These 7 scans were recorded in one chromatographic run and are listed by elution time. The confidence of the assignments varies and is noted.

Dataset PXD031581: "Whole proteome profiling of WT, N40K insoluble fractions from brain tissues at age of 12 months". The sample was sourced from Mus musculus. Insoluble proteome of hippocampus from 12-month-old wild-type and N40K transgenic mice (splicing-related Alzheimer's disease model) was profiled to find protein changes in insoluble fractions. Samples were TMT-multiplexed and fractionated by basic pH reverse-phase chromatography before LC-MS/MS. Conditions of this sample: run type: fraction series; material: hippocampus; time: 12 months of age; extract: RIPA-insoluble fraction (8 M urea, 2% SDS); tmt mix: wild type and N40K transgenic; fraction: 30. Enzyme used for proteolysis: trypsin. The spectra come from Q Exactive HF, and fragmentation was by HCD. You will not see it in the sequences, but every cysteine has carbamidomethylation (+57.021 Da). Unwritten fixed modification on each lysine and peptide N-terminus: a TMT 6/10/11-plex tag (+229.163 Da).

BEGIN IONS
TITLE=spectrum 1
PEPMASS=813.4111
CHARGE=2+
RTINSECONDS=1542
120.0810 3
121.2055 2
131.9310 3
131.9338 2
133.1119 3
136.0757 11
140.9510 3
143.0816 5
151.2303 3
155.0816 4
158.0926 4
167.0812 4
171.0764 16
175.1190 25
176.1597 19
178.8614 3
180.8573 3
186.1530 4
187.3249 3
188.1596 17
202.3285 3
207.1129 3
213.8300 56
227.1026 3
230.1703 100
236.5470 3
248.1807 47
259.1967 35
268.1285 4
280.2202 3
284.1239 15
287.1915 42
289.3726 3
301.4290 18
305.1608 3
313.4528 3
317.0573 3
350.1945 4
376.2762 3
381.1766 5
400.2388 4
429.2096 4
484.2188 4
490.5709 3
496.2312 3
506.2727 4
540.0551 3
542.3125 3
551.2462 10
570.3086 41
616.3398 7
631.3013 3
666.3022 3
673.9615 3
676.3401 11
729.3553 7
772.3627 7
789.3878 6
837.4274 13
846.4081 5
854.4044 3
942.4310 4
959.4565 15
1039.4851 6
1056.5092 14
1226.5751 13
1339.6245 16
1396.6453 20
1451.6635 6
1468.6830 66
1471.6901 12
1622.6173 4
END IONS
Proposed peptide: GP[+15.9949]P[+15.9949]GPP[+15.9949]GP[+15.9949]P[+15.9949]GPSFR [likely]
Measured neutral mass: 1624.808 Da
Ions assigned:
| m/z | ion |
|---|---|
| 120.0810 | F immonium |
| 158.0926 | y1-NH3 |
| 175.1190 | y1 |
| 230.1703 | intact tag |
| 259.1967 | a1 |
| 268.1285 | P[+15.9949]GP internal |
| 284.1239 | P[+15.9949]P[+15.9949]G internal |
| 287.1915 | b1 |
| 305.1608 | y2-NH3 |
| 381.1766 | P[+15.9949]P[+15.9949]GP internal |
| 400.2388 | b2 |
| 506.2727 | y4 |
| 542.3125 | a4 |
| 551.2462 | P[+15.9949]P[+15.9949]GPP[+15.9949]G internal |
| 570.3086 | b4 |
| 676.3401 | y6 |
| 772.3627 | y7-NH3 |
| 789.3878 | y7 |
| 837.4274 | b7 |
| 846.4081 | y8 |
| 942.4310 | y9-NH3 |
| 959.4565 | y9 |
| 1039.4851 | y10-NH3 |
| 1056.5092 | y10 |
| 1226.5751 | y12 |
| 1339.6245 | y13 |

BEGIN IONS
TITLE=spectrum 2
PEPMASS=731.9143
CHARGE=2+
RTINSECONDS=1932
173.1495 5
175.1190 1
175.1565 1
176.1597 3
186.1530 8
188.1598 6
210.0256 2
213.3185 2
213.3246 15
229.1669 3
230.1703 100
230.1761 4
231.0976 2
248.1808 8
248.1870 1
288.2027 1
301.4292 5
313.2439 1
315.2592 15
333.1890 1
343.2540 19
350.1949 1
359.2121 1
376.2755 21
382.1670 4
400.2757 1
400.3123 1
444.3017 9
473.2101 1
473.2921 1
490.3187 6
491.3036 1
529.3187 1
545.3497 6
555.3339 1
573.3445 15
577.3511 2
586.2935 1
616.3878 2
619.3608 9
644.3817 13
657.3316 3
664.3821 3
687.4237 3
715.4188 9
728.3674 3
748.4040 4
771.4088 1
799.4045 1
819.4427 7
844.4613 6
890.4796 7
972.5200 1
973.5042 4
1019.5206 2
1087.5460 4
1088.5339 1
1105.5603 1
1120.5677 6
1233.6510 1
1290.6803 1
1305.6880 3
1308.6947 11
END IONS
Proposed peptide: LTEAAEQ[+0.9840]NK [likely]; LTEAAEQN[+0.9840]K [long shot]
The peaks do not settle the modification site.
Measured neutral mass: 1461.814 Da
Ions assigned, taking the likeliest candidate:
| m/z | ion |
|---|---|
| 230.1703 | intact tag |
| 231.0976 | TE internal |
| 315.2592 | a1 |
| 343.2540 | b1 |
| 376.2755 | y1 |
| 444.3017 | b2 |
| 473.2921 | y2-NH3 |
| 490.3187 | y2 |
| 545.3497 | a3 |
| 555.3339 | b3-H2O |
| 573.3445 | b3 |
| 616.3878 | a4 |
| 619.3608 | y3 |
| 644.3817 | b4 |
| 687.4237 | a5 |
| 715.4188 | b5 |
| 748.4040 | y4 |
| 819.4427 | y5 |
| 844.4613 | b6 |
| 890.4796 | y6 |
| 973.5042 | b7 |
| 1019.5206 | y7 |
| 1087.5460 | b8 |
| 1120.5677 | y8 |

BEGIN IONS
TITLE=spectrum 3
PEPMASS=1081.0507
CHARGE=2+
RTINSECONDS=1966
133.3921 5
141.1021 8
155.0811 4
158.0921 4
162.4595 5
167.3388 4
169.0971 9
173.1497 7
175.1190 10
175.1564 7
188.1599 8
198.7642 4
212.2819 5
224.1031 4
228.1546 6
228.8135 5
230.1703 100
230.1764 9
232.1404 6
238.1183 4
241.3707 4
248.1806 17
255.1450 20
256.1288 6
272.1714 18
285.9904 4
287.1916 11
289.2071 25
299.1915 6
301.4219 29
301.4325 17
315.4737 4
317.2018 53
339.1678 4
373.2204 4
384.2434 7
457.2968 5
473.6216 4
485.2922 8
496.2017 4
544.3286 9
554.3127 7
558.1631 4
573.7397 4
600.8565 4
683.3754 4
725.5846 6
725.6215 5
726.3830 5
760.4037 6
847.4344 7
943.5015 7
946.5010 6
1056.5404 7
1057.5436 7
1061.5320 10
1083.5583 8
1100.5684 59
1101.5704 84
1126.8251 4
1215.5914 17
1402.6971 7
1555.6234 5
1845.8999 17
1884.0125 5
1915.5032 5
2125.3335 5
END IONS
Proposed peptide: SPASTSSVN[+0.9840]GTPGSQLSTPR [very likely]
Matched intensity: 47%; Backbone bonds with an ion: 9 of 19; Measured neutral mass: 2160.087 Da; Order not shown by the fragments: P2-A3, S4-S6, G10-S17
Ions assigned:
| m/z | ion |
|---|---|
| 158.0921 | y1-NH3 |
| 175.1190 | y1 |
| 230.1703 | intact tag |
| 238.1183 | PAS-H2O internal |
| 255.1450 | y2-NH3 |
| 256.1288 | PAS internal |
| 272.1714 | y2 |
| 289.2071 | a1 |
| 317.2018 | b1 |
| 373.2204 | y3 |
| 457.2968 | a3 |
| 485.2922 | b3 |
| 554.3127 | b4-H2O |
| 760.4037 | b6 |
| 847.4344 | b7 |
| 946.5010 | b8 |
| 1061.5320 | b9 |
| 1100.5684 | y11 |
| 1215.5914 | y12 |

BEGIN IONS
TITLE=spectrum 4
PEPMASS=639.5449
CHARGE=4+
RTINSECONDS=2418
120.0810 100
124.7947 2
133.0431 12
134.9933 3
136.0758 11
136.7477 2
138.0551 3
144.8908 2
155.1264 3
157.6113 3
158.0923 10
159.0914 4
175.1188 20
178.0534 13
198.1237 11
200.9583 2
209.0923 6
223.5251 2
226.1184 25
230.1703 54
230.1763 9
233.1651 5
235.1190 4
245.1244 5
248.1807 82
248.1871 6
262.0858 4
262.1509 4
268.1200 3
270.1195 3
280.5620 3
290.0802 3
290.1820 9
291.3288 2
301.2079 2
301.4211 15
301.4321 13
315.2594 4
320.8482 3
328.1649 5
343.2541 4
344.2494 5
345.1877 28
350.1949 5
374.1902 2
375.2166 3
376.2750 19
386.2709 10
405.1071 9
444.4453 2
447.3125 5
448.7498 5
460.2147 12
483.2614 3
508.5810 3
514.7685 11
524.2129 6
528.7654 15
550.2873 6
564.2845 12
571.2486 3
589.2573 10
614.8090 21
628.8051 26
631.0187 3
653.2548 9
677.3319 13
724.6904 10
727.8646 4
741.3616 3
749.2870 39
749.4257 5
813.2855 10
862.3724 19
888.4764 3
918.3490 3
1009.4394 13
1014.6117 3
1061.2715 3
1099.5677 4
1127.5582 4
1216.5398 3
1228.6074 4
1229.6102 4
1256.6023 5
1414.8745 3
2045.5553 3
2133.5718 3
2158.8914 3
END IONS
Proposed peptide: RPHEFCAEPQFICEDM[+15.9949]SR isolated at M+1 [near certain]
Matched intensity: 54%; Backbone bonds with an ion: 13 of 17; Measured neutral mass: 2554.150 Da (M+1 peak); Order not shown by the fragments: P2-E4, F11-I12, D15-M16
Ions assigned:
| m/z | ion |
|---|---|
| 120.0810 | F immonium |
| 133.0431 | C(cam) immonium |
| 158.0923 | y1-NH3 |
| 175.1188 | y1 |
| 230.1703 | intact tag |
| 245.1244 | y2-NH3 |
| 262.1509 | y2 |
| 345.1877 | y3-CH4SO |
| 375.2166 | b4^2 |
| 386.2709 | b1 |
| 405.1071 | CED internal |
| 448.7498 | b5^2 |
| 460.2147 | y4-CH4SO |
| 524.2129 | y4 |
| 528.7654 | b6^2 |
| 564.2845 | b7^2 |
| 589.2573 | y5-CH4SO |
| 628.8051 | b8^2 |
| 653.2548 | y5 |
| 677.3319 | b9^2 |
| 741.3616 | b10^2 |
| 749.2870 | y6-CH4SO |
| 749.4257 | b4 |
| 813.2855 | y6 |
| 862.3724 | y7-CH4SO |
| 1009.4394 | y8-CH4SO |
| 1099.5677 | a7 |
| 1127.5582 | b7 |
| 1228.6074 | a8 |
| 1229.6102 | a8 M+1 |
| 1256.6023 | b8 |

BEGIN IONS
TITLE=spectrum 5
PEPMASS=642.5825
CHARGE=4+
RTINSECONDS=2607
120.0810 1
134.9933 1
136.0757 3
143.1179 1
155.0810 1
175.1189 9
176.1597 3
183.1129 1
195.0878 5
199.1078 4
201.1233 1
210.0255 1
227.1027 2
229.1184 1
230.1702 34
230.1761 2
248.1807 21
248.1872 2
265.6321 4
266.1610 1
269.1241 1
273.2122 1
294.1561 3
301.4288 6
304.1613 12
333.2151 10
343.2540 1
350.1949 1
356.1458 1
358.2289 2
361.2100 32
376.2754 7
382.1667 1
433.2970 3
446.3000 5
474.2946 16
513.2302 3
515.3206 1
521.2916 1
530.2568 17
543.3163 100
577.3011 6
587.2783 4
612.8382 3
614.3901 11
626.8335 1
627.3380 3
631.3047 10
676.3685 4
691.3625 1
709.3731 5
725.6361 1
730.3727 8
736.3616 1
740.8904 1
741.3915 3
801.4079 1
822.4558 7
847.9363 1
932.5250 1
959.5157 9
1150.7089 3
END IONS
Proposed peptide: QYTSIHHGVVEVDAAVTPEER isolated at M+1 [near certain]
Matched intensity: 36%; Backbone bonds with an ion: 16 of 20; Measured neutral mass: 2566.301 Da (M+1 peak); Order not shown by the fragments: T3-S4, H7-G8, V12-D13, P18-E19
Ions assigned:
| m/z | ion |
|---|---|
| 136.0757 | Y immonium |
| 175.1189 | y1 |
| 230.1702 | intact tag |
| 265.6321 | y4^2 |
| 294.1561 | HGV internal |
| 304.1613 | y2 |
| 356.1458 | PEE internal |
| 358.2289 | b1 |
| 513.2302 | y4-NH3 |
| 521.2916 | b2 |
| 530.2568 | y4 |
| 577.3011 | b8^2 |
| 626.8335 | b9^2 |
| 627.3380 | b9^2 M+1 |
| 631.3047 | y5 |
| 676.3685 | b10^2 |
| 691.3625 | b4-H2O |
| 709.3731 | b4 |
| 730.3727 | y6 |
| 740.8904 | b11^2 |
| 741.3915 | b11^2 M+1 |
| 801.4079 | y7 |
| 822.4558 | b5 |
| 847.9363 | b13^2 |
| 959.5157 | b6 |

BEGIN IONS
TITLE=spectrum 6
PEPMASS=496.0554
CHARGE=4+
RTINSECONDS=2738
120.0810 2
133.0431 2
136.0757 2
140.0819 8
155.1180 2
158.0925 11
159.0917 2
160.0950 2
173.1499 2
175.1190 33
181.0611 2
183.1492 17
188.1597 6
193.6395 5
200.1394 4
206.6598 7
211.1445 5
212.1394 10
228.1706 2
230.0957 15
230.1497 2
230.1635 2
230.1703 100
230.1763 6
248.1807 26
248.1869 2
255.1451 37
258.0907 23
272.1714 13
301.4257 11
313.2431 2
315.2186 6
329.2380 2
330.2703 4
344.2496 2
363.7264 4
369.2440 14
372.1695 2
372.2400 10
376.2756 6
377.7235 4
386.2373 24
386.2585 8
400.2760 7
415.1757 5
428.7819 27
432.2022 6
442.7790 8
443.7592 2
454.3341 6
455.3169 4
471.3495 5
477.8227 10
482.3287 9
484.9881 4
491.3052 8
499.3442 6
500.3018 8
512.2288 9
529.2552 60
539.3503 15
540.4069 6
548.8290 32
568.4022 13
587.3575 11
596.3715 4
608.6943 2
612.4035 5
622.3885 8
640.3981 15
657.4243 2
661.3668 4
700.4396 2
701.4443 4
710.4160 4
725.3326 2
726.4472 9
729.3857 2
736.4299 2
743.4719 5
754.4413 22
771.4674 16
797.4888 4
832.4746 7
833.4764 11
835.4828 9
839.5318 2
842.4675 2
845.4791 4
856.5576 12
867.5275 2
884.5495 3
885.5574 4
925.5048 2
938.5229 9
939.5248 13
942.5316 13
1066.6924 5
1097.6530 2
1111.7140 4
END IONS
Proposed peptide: RIGTNLPLKPCPR isolated at M+1 [near certain]
Matched intensity: 52%; Backbone bonds with an ion: 10 of 12; Measured neutral mass: 1980.192 Da (M+1 peak); Order not shown by the fragments: I2-T4
Ions assigned:
| m/z | ion |
|---|---|
| 133.0431 | C(cam) immonium |
| 158.0925 | y1-NH3 |
| 175.1190 | y1 |
| 193.6395 | b1^2 |
| 230.1703 | intact tag |
| 255.1451 | y2-NH3 |
| 272.1714 | y2 |
| 377.7235 | b5-NH3^2 |
| 386.2373 | b5^2 |
| 415.1757 | y3-NH3 |
| 432.2022 | y3 |
| 442.7790 | b6^2 |
| 443.7592 | y5^2 |
| 482.3287 | b2-NH3 |
| 491.3052 | b7^2 |
| 500.3018 | y6^2 |
| 512.2288 | y4-NH3 |
| 529.2552 | y4 |
| 539.3503 | b3-NH3 |
| 548.8290 | y7^2 |
| 568.4022 | PLK internal |
| 640.3981 | b4-NH3 |
| 657.4243 | b4 |
| 743.4719 | a5 |
| 754.4413 | b5-NH3 |
| 771.4674 | b5 |
| 856.5576 | a6 |
| 867.5275 | b6-NH3 |
| 884.5495 | b6 |
| 885.5574 | b6 M+1 |

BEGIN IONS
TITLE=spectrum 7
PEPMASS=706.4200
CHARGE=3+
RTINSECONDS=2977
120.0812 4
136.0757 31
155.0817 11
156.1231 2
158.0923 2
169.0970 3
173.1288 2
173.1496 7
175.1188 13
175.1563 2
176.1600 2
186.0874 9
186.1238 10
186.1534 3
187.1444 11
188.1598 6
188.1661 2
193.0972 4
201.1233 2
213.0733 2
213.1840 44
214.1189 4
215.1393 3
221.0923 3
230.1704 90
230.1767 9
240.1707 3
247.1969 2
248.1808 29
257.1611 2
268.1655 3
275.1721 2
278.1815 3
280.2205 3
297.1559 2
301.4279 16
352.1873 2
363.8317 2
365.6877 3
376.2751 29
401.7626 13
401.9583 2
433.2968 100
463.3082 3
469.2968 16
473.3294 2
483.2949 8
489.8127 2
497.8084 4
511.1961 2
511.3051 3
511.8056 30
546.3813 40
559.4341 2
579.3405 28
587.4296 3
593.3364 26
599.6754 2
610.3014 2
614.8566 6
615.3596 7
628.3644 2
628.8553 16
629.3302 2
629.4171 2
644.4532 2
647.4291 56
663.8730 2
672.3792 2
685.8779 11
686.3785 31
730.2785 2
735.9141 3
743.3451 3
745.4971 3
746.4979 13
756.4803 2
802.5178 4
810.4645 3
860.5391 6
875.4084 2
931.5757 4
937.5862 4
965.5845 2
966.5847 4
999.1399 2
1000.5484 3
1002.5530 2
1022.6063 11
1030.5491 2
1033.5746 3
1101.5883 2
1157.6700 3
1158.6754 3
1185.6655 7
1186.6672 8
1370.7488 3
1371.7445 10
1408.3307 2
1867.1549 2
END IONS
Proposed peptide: KGTGYGYANVTIGK isolated at M+1 [near certain]
Matched intensity: 67%; Backbone bonds with an ion: 13 of 13; Measured neutral mass: 2116.238 Da (M+1 peak); Order not shown by the fragments: none
Ions assigned:
| m/z | ion |
|---|---|
| 136.0757 | Y immonium |
| 158.0923 | AN-CO internal |
| 173.1288 | VT-CO internal |
| 186.0874 | AN internal |
| 186.1238 | NV-CO internal |
| 187.1444 | TI-CO internal |
| 193.0972 | GY-CO internal |
| 201.1233 | VT internal |
| 214.1189 | NV internal |
| 215.1393 | TI internal |
| 221.0923 | GY internal |
| 230.1704 | intact tag |
| 376.2751 | y1 |
| 401.7626 | b4^2 |
| 433.2968 | y2 |
| 483.2949 | b5^2 |
| 511.8056 | b6^2 |
| 546.3813 | y3 |
| 559.4341 | a1 |
| 587.4296 | b1 |
| 593.3364 | b7^2 |
| 628.8553 | b8^2 |
| 629.4171 | y4-H2O |
| 644.4532 | b2 |
| 647.4291 | y4 |
| 685.8779 | b9^2 |
| 686.3785 | y11^2 |
| 745.4971 | b3 |
| 746.4979 | y5 |
| 802.5178 | b4 |
| 860.5391 | y6 |
| 931.5757 | y7 |
| 937.5862 | a5 |
| 965.5845 | b5 |
| 966.5847 | b5 M+1 |
| 1022.6063 | b6 |
| 1157.6700 | a7 |
| 1158.6754 | a7 M+1 |
| 1185.6655 | b7 |
| 1186.6672 | b7 M+1 |
| 1370.7488 | b9 |
| 1371.7445 | y11 |